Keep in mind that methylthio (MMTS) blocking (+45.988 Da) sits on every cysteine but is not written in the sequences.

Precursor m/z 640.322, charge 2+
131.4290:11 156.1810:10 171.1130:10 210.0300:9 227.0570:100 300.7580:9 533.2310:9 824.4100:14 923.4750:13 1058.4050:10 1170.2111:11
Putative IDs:
1. LGGEVSCLVAGTK, probable
Monoisotopic mass: 1278.6312 Da
Backbone bonds with an ion: 3 of 12
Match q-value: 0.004
Protein's organism: Homo sapiens
Order taken from the database: L1-G2, G3-E4, S6-K13
Interpreted peaks: y8 = 824.4100, y9 = 923.4750, b2 = 171.1130

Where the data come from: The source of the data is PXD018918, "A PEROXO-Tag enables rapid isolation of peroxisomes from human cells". This one is from Homo sapiens. Proteolysis was carried out with trypsin. The instrument was Q Exactive HF-X.